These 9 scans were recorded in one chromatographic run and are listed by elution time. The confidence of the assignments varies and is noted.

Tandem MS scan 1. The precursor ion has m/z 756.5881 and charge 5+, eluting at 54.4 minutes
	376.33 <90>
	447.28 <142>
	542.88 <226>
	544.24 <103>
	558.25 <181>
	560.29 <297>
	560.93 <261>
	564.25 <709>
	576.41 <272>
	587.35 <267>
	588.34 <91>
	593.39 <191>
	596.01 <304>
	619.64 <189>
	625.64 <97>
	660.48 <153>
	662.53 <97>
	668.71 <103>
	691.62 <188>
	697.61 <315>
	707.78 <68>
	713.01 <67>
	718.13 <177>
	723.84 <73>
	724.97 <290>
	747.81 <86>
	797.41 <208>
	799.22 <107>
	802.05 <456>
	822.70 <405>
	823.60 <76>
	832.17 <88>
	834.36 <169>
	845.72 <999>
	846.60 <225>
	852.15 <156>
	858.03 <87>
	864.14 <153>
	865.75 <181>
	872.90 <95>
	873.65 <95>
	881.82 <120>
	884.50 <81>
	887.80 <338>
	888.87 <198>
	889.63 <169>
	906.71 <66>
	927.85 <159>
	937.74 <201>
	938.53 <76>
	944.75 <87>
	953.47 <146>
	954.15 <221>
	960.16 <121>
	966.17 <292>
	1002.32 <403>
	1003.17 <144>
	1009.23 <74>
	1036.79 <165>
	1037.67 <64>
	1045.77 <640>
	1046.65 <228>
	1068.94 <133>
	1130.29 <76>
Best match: (tmt)-EDLPAEN(deam)GETK(tmt)TEESPASDEAGEK(tmt)EAK(tmt)
Estimated confidence: 0.85
Peak labels:
	376.33 <90> = y1
	447.28 <142> = y2
	542.88 <226> = unknown
	544.24 <103> = unknown
	558.25 <181> = unknown
	560.29 <297> = unknown
	560.93 <261> = unknown
	564.25 <709> = unknown
	576.41 <272> = y3
	587.35 <267> = b3
	588.34 <91> = b3 M+1
	593.39 <191> = unknown
	596.01 <304> = y7++
	619.64 <189> = unknown
	625.64 <97> = unknown
	660.48 <153> = y8++
	662.53 <97> = unknown
	668.71 <103> = unknown
	691.62 <188> = unknown
	697.61 <315> = unknown
	707.78 <68> = unknown
	713.01 <67> = y16+++
	718.13 <177> = y9++
	723.84 <73> = unknown
	724.97 <290> = unknown
	747.81 <86> = unknown
	797.41 <208> = unknown
	799.22 <107> = unknown
	802.05 <456> = unknown
	822.70 <405> = b11++
	823.60 <76> = unknown
	832.17 <88> = unknown
	834.36 <169> = unknown
	845.72 <999> = y12++
	846.60 <225> = unknown
	852.15 <156> = unknown
	858.03 <87> = unknown
	864.14 <153> = unknown
	865.75 <181> = y18+++
	872.90 <95> = b12++
	873.65 <95> = unknown
	881.82 <120> = unknown
	884.50 <81> = b6
	887.80 <338> = unknown
	888.87 <198> = unknown
	889.63 <169> = unknown
	906.71 <66> = unknown
	927.85 <159> = unknown
	937.74 <201> = b13++
	938.53 <76> = unknown
	944.75 <87> = unknown
	953.47 <146> = y14++
	954.15 <221> = unknown
	960.16 <121> = unknown
	966.17 <292> = unknown
	1002.32 <403> = b14++
	1003.17 <144> = unknown
	1009.23 <74> = unknown
	1036.79 <165> = unknown
	1037.67 <64> = unknown
	1045.77 <640> = b15++
	1046.65 <228> = unknown
	1068.94 <133> = unknown
	1130.29 <76> = unknown

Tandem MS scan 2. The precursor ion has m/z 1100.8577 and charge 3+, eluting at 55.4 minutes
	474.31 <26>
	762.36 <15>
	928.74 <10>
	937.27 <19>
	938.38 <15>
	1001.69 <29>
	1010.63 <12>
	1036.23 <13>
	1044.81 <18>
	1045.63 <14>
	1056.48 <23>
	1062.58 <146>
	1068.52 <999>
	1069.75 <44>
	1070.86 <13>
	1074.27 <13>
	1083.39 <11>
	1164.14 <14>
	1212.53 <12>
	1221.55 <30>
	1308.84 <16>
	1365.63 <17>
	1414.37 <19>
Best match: (tmt)-EDLPAENGETK(tmt)TEES(ph)PASDEAGEK(tmt)
Estimated confidence: 0.45
Also possible: (tmt)-EDLPAENGETK(tmt)TEESPAS(ph)DEAGEK(tmt) (prob. 0.35)
The fragments leave the site open.
Peak labels, assuming the first:
	474.31 <26> = b2
	762.36 <15> = unknown
	928.74 <10> = unknown
	937.27 <19> = unknown
	938.38 <15> = unknown
	1001.69 <29> = b14++
	1010.63 <12> = unknown
	1036.23 <13> = unknown
	1044.81 <18> = unknown
	1045.63 <14> = unknown
	1056.48 <23> = unknown
	1062.58 <146> = unknown
	1068.52 <999> = precursor-H3PO4+++
	1069.75 <44> = unknown
	1070.86 <13> = unknown
	1074.27 <13> = unknown
	1083.39 <11> = unknown
	1164.14 <14> = unknown
	1212.53 <12> = unknown
	1221.55 <30> = b19-H3PO4++
	1308.84 <16> = unknown
	1365.63 <17> = unknown
	1414.37 <19> = unknown

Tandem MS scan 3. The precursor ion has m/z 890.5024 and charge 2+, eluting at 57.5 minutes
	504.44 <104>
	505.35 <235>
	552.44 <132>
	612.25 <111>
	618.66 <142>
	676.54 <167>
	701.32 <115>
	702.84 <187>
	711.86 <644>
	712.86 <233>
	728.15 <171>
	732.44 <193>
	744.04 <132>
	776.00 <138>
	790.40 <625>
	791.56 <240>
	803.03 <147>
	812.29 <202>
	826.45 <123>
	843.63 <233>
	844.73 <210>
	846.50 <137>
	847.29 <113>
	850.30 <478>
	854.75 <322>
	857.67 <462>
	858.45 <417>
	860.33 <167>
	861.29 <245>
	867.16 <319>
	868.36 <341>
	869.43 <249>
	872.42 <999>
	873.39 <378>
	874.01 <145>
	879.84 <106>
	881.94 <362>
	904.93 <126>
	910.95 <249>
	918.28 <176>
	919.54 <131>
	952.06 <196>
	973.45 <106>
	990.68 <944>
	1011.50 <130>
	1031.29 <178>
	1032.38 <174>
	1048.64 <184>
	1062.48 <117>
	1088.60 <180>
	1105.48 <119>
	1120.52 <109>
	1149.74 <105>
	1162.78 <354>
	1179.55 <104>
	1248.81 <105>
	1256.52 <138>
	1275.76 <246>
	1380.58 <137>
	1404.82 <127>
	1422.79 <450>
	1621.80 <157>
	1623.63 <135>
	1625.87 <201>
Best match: (tmt)-QFLGDEETVRK(tmt)
Estimated confidence: 0.99
Peak labels:
	504.44 <104> = unknown
	505.35 <235> = b2
	552.44 <132> = unknown
	612.25 <111> = unknown
	618.66 <142> = b3
	676.54 <167> = unknown
	701.32 <115> = unknown
	702.84 <187> = unknown
	711.86 <644> = y10++
	712.86 <233> = unknown
	728.15 <171> = unknown
	732.44 <193> = y4
	744.04 <132> = unknown
	776.00 <138> = unknown
	790.40 <625> = b5
	791.56 <240> = b5 M+1
	803.03 <147> = unknown
	812.29 <202> = unknown
	826.45 <123> = unknown
	843.63 <233> = y5-H2O
	844.73 <210> = unknown
	846.50 <137> = unknown
	847.29 <113> = unknown
	850.30 <478> = unknown
	854.75 <322> = unknown
	857.67 <462> = unknown
	858.45 <417> = unknown
	860.33 <167> = unknown
	861.29 <245> = unknown
	867.16 <319> = unknown
	868.36 <341> = unknown
	869.43 <249> = unknown
	872.42 <999> = unknown
	873.39 <378> = unknown
	874.01 <145> = unknown
	879.84 <106> = unknown
	881.94 <362> = precursor-H2O++
	904.93 <126> = unknown
	910.95 <249> = unknown
	918.28 <176> = unknown
	919.54 <131> = b6
	952.06 <196> = unknown
	973.45 <106> = unknown
	990.68 <944> = y6
	1011.50 <130> = unknown
	1031.29 <178> = unknown
	1032.38 <174> = unknown
	1048.64 <184> = b7
	1062.48 <117> = unknown
	1088.60 <180> = y7-NH3
	1105.48 <119> = y7
	1120.52 <109> = unknown
	1149.74 <105> = b8
	1162.78 <354> = y8
	1179.55 <104> = unknown
	1248.81 <105> = b9
	1256.52 <138> = unknown
	1275.76 <246> = y9
	1380.58 <137> = unknown
	1404.82 <127> = b10
	1422.79 <450> = y10
	1621.80 <157> = unknown
	1623.63 <135> = unknown
	1625.87 <201> = unknown

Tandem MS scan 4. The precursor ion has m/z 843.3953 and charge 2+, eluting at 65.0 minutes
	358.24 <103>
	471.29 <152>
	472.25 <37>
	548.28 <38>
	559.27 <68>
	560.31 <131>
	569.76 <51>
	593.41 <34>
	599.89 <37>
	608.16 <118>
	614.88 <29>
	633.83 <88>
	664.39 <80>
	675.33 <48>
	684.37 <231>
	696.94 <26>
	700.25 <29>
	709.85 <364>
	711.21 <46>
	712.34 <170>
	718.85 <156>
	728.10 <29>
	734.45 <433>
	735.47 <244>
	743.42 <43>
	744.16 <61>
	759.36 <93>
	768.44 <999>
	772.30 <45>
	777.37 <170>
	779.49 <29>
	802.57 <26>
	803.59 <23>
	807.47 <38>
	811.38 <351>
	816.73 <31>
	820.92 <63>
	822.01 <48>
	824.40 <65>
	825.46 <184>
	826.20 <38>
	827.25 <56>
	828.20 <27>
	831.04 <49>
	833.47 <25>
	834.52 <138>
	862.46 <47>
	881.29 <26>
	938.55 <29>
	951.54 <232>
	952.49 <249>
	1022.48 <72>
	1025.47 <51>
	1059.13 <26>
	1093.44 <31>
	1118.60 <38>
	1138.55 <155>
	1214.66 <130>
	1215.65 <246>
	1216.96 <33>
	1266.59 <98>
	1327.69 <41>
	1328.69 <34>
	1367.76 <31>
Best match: (tmt)-TMMAC(cam)GGSIQTSVN
Estimated confidence: 0.90
Peak labels:
	358.24 <103> = unknown
	471.29 <152> = unknown
	472.25 <37> = unknown
	548.28 <38> = y5
	559.27 <68> = unknown
	560.31 <131> = unknown
	569.76 <51> = unknown
	593.41 <34> = b3
	599.89 <37> = unknown
	608.16 <118> = unknown
	614.88 <29> = unknown
	633.83 <88> = unknown
	664.39 <80> = b4
	675.33 <48> = unknown
	684.37 <231> = unknown
	696.94 <26> = unknown
	700.25 <29> = unknown
	709.85 <364> = unknown
	711.21 <46> = unknown
	712.34 <170> = unknown
	718.85 <156> = unknown
	728.10 <29> = unknown
	734.45 <433> = unknown
	735.47 <244> = unknown
	743.42 <43> = unknown
	744.16 <61> = unknown
	759.36 <93> = unknown
	768.44 <999> = unknown
	772.30 <45> = unknown
	777.37 <170> = unknown
	779.49 <29> = unknown
	802.57 <26> = unknown
	803.59 <23> = unknown
	807.47 <38> = unknown
	811.38 <351> = unknown
	816.73 <31> = unknown
	820.92 <63> = unknown
	822.01 <48> = unknown
	824.40 <65> = b5
	825.46 <184> = unknown
	826.20 <38> = unknown
	827.25 <56> = unknown
	828.20 <27> = unknown
	831.04 <49> = unknown
	833.47 <25> = unknown
	834.52 <138> = precursor-H2O++
	862.46 <47> = y9
	881.29 <26> = b6
	938.55 <29> = b7
	951.54 <232> = unknown
	952.49 <249> = unknown
	1022.48 <72> = y10
	1025.47 <51> = b8
	1059.13 <26> = unknown
	1093.44 <31> = y11
	1118.60 <38> = unknown
	1138.55 <155> = b9
	1214.66 <130> = unknown
	1215.65 <246> = unknown
	1216.96 <33> = unknown
	1266.59 <98> = b10
	1327.69 <41> = unknown
	1328.69 <34> = unknown
	1367.76 <31> = b11

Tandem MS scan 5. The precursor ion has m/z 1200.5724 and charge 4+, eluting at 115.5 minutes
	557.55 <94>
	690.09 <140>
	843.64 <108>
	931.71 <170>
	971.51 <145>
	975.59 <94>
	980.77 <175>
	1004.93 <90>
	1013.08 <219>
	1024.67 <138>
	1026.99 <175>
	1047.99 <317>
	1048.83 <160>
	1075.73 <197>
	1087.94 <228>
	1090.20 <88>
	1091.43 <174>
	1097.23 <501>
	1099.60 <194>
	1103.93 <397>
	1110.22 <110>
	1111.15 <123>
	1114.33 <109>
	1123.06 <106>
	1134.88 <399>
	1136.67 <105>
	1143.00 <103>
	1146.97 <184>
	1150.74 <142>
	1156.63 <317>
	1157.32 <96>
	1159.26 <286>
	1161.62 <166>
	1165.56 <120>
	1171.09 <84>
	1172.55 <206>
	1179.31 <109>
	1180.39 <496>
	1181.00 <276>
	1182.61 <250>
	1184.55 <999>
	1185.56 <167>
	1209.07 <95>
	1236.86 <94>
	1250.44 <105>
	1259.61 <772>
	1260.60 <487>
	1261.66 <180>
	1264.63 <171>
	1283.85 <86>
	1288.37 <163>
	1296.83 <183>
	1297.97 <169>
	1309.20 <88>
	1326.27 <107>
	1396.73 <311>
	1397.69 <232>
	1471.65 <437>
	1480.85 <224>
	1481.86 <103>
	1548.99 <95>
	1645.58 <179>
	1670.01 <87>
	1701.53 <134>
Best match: (tmt)-EPGEYAVHIM(ox)C(cam)DDEDIK(tmt)DSPYMAFIHPATGGYNPDLVR at M+2
Estimated confidence: 0.25
Also possible: (tmt)-EPGEYAVHIMC(cam)DDEDIK(tmt)DSPYM(ox)AFIHPATGGYNPDLVR at M+2 (prob. 0.20)
The fragments leave the site open.
Peak labels, assuming the first:
	557.55 <94> = unknown
	690.09 <140> = unknown
	843.64 <108> = unknown
	931.71 <170> = unknown
	971.51 <145> = unknown
	975.59 <94> = b7
	980.77 <175> = b21+++
	1004.93 <90> = unknown
	1013.08 <219> = unknown
	1024.67 <138> = unknown
	1026.99 <175> = unknown
	1047.99 <317> = b23+++
	1048.83 <160> = unknown
	1075.73 <197> = unknown
	1087.94 <228> = unknown
	1090.20 <88> = unknown
	1091.43 <174> = y10
	1097.23 <501> = b24+++
	1099.60 <194> = unknown
	1103.93 <397> = y20++
	1110.22 <110> = unknown
	1111.15 <123> = unknown
	1114.33 <109> = unknown
	1123.06 <106> = unknown
	1134.88 <399> = b25+++
	1136.67 <105> = unknown
	1143.00 <103> = unknown
	1146.97 <184> = unknown
	1150.74 <142> = unknown
	1156.63 <317> = unknown
	1157.32 <96> = unknown
	1159.26 <286> = unknown
	1161.62 <166> = unknown
	1165.56 <120> = unknown
	1171.09 <84> = unknown
	1172.55 <206> = unknown
	1179.31 <109> = unknown
	1180.39 <496> = b26+++
	1181.00 <276> = unknown
	1182.61 <250> = unknown
	1184.55 <999> = unknown
	1185.56 <167> = unknown
	1209.07 <95> = unknown
	1236.86 <94> = unknown
	1250.44 <105> = unknown
	1259.61 <772> = y12
	1260.60 <487> = y12 M+1
	1261.66 <180> = unknown
	1264.63 <171> = unknown
	1283.85 <86> = unknown
	1288.37 <163> = unknown
	1296.83 <183> = b18++
	1297.97 <169> = unknown
	1309.20 <88> = unknown
	1326.27 <107> = unknown
	1396.73 <311> = y13
	1397.69 <232> = y13 M+1
	1471.65 <437> = unknown
	1480.85 <224> = unknown
	1481.86 <103> = unknown
	1548.99 <95> = unknown
	1645.58 <179> = unknown
	1670.01 <87> = unknown
	1701.53 <134> = b25++

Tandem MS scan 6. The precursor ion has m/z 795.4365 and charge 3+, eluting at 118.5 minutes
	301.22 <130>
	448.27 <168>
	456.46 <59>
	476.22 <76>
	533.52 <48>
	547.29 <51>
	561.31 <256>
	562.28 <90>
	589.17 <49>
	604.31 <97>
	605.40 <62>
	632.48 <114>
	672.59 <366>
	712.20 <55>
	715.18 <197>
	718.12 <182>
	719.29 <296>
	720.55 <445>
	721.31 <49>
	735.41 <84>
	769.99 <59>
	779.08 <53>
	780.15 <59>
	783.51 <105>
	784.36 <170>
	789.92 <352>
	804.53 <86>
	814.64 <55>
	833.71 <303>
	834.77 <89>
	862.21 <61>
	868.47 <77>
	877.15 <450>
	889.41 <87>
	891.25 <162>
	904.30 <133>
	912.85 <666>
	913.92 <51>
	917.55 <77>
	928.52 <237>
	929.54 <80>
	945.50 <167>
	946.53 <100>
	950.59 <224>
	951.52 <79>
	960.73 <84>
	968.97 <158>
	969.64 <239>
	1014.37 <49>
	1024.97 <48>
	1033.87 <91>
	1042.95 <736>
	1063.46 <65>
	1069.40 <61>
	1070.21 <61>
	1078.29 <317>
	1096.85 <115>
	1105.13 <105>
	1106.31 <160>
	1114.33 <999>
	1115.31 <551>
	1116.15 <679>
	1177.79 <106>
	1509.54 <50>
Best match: no reliable match

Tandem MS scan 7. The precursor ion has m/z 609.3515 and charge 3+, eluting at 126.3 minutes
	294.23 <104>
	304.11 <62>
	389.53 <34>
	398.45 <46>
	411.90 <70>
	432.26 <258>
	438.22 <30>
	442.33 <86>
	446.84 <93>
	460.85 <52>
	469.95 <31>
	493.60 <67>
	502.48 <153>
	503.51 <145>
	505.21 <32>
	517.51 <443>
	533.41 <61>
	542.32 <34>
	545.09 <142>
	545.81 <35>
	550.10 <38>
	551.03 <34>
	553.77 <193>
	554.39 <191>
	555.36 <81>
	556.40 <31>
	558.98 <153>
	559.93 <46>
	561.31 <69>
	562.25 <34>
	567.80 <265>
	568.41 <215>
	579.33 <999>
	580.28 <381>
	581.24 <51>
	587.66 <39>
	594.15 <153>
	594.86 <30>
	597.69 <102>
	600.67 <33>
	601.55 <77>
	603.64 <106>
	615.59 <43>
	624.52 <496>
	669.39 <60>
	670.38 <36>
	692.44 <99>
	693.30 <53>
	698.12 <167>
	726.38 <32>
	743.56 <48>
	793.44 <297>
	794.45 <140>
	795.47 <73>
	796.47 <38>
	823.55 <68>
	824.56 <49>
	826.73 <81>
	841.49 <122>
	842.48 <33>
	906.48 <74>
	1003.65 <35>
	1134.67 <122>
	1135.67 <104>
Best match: (tmt)-LVINGN(-nh3)PITIFQER
Estimated confidence: 0.70
Peak labels:
	294.23 <104> = unknown
	304.11 <62> = y2
	389.53 <34> = unknown
	398.45 <46> = unknown
	411.90 <70> = unknown
	432.26 <258> = y3
	438.22 <30> = unknown
	442.33 <86> = b2
	446.84 <93> = unknown
	460.85 <52> = b7++
	469.95 <31> = unknown
	493.60 <67> = unknown
	502.48 <153> = y8++
	503.51 <145> = unknown
	505.21 <32> = unknown
	517.51 <443> = b8++
	533.41 <61> = unknown
	542.32 <34> = unknown
	545.09 <142> = unknown
	545.81 <35> = unknown
	550.10 <38> = unknown
	551.03 <34> = unknown
	553.77 <193> = unknown
	554.39 <191> = unknown
	555.36 <81> = unknown
	556.40 <31> = unknown
	558.98 <153> = b9-H2O++
	559.93 <46> = unknown
	561.31 <69> = y4-H2O
	562.25 <34> = y4-H2O M+1
	567.80 <265> = b9++
	568.41 <215> = unknown
	579.33 <999> = y4
	580.28 <381> = y4 M+1
	581.24 <51> = unknown
	587.66 <39> = unknown
	594.15 <153> = unknown
	594.86 <30> = unknown
	597.69 <102> = unknown
	600.67 <33> = unknown
	601.55 <77> = unknown
	603.64 <106> = precursor-H2O+++
	615.59 <43> = unknown
	624.52 <496> = b10++
	669.39 <60> = b4
	670.38 <36> = unknown
	692.44 <99> = y5
	693.30 <53> = y5 M+1
	698.12 <167> = b11++
	726.38 <32> = unknown
	743.56 <48> = unknown
	793.44 <297> = y6
	794.45 <140> = y6 M+1
	795.47 <73> = unknown
	796.47 <38> = unknown
	823.55 <68> = b6
	824.56 <49> = unknown
	826.73 <81> = b13++
	841.49 <122> = unknown
	842.48 <33> = unknown
	906.48 <74> = y7
	1003.65 <35> = y8
	1134.67 <122> = b9
	1135.67 <104> = b9 M+1

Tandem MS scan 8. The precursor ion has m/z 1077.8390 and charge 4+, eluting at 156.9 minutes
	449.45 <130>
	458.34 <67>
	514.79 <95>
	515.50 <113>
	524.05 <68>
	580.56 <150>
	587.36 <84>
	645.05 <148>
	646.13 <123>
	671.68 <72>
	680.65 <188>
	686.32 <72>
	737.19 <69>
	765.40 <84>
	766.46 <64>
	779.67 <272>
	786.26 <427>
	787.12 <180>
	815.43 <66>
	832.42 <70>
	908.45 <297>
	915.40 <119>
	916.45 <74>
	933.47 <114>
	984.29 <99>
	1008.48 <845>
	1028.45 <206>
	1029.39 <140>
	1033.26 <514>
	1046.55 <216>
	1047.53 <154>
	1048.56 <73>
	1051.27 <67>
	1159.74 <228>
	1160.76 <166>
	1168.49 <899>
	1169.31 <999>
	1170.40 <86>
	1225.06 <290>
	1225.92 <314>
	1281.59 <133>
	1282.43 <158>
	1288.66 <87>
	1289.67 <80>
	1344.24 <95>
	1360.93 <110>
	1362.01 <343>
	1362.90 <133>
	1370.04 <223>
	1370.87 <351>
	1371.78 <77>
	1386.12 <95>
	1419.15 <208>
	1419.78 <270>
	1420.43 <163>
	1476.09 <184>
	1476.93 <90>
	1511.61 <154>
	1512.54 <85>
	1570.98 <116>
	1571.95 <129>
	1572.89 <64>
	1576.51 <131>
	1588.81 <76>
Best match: (tmt)-DGNASGTTLLEALDC(cam)ILPPTRPTDK(tmt)PLRLPLQDVY
Estimated confidence: 0.90
Peak labels:
	449.45 <130> = unknown
	458.34 <67> = unknown
	514.79 <95> = unknown
	515.50 <113> = unknown
	524.05 <68> = unknown
	580.56 <150> = b10++
	587.36 <84> = b4
	645.05 <148> = b11++
	646.13 <123> = unknown
	671.68 <72> = unknown
	680.65 <188> = unknown
	686.32 <72> = unknown
	737.19 <69> = unknown
	765.40 <84> = unknown
	766.46 <64> = unknown
	779.67 <272> = unknown
	786.26 <427> = y11++
	787.12 <180> = unknown
	815.43 <66> = b7-NH3
	832.42 <70> = b7
	908.45 <297> = unknown
	915.40 <119> = b8-H2O
	916.45 <74> = unknown
	933.47 <114> = b8
	984.29 <99> = unknown
	1008.48 <845> = unknown
	1028.45 <206> = b9-H2O
	1029.39 <140> = b9-H2O M+1
	1033.26 <514> = unknown
	1046.55 <216> = b9
	1047.53 <154> = b9 M+1
	1048.56 <73> = unknown
	1051.27 <67> = unknown
	1159.74 <228> = unknown
	1160.76 <166> = unknown
	1168.49 <899> = y18++
	1169.31 <999> = unknown
	1170.40 <86> = unknown
	1225.06 <290> = y19++ or b30+++
	1225.92 <314> = unknown
	1281.59 <133> = y20++
	1282.43 <158> = unknown
	1288.66 <87> = b11
	1289.67 <80> = b11 M+1
	1344.24 <95> = unknown
	1360.93 <110> = unknown
	1362.01 <343> = unknown
	1362.90 <133> = unknown
	1370.04 <223> = b24++
	1370.87 <351> = unknown
	1371.78 <77> = unknown
	1386.12 <95> = unknown
	1419.15 <208> = y22++
	1419.78 <270> = unknown
	1420.43 <163> = unknown
	1476.09 <184> = unknown
	1476.93 <90> = unknown
	1511.61 <154> = unknown
	1512.54 <85> = unknown
	1570.98 <116> = y11
	1571.95 <129> = y11 M+1
	1572.89 <64> = unknown
	1576.51 <131> = unknown
	1588.81 <76> = unknown

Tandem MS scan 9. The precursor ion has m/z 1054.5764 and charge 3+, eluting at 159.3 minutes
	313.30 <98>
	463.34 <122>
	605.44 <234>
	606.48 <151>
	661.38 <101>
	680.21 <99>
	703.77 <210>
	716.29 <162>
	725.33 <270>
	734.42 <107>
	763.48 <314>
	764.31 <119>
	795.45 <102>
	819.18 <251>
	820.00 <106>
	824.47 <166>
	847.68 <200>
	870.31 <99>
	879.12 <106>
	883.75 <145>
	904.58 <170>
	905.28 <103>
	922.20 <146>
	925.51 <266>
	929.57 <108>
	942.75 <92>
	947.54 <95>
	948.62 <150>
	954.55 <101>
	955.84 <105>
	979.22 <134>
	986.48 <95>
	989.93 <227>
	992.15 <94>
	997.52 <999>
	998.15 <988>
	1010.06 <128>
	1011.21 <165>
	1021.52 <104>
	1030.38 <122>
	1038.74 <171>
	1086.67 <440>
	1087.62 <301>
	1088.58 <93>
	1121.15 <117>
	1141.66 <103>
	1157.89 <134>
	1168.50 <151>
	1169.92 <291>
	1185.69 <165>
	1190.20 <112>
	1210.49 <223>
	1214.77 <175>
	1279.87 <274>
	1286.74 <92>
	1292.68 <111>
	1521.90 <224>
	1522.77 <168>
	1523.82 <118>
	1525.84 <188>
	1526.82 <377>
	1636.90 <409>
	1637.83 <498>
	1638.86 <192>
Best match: (tmt)-YLVELGC(triox)IK(tmt)PLC(cam)DLLTVM(ox)DSK(tmt)
Estimated confidence: 0.85
Peak labels:
	313.30 <98> = unknown
	463.34 <122> = y2
	605.44 <234> = b3
	606.48 <151> = unknown
	661.38 <101> = unknown
	680.21 <99> = unknown
	703.77 <210> = unknown
	716.29 <162> = unknown
	725.33 <270> = y4
	734.42 <107> = b4
	763.48 <314> = b9++
	764.31 <119> = unknown
	795.45 <102> = unknown
	819.18 <251> = y12++
	820.00 <106> = unknown
	824.47 <166> = y5
	847.68 <200> = unknown
	870.31 <99> = unknown
	879.12 <106> = unknown
	883.75 <145> = unknown
	904.58 <170> = b6
	905.28 <103> = unknown
	922.20 <146> = unknown
	925.51 <266> = y6
	929.57 <108> = unknown
	942.75 <92> = unknown
	947.54 <95> = unknown
	948.62 <150> = b12++
	954.55 <101> = unknown
	955.84 <105> = unknown
	979.22 <134> = unknown
	986.48 <95> = unknown
	989.93 <227> = unknown
	992.15 <94> = unknown
	997.52 <999> = y13++
	998.15 <988> = unknown
	1010.06 <128> = unknown
	1011.21 <165> = unknown
	1021.52 <104> = unknown
	1030.38 <122> = unknown
	1038.74 <171> = y7
	1086.67 <440> = unknown
	1087.62 <301> = unknown
	1088.58 <93> = unknown
	1121.15 <117> = unknown
	1141.66 <103> = unknown
	1157.89 <134> = unknown
	1168.50 <151> = unknown
	1169.92 <291> = b16++
	1185.69 <165> = unknown
	1190.20 <112> = unknown
	1210.49 <223> = unknown
	1214.77 <175> = y17++
	1279.87 <274> = unknown
	1286.74 <92> = unknown
	1292.68 <111> = b18++
	1521.90 <224> = unknown
	1522.77 <168> = unknown
	1523.82 <118> = unknown
	1525.84 <188> = b9
	1526.82 <377> = unknown
	1636.90 <409> = y12
	1637.83 <498> = y12 M+1
	1638.86 <192> = unknown

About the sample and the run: Source organism: Homo sapiens. Sample details: fraction: 2. Digestion enzyme: trypsin. MS instrument: Orbitrap Fusion Lumos | fragmentation: CID. Expect fragment mass errors of up to 0.5 m/z.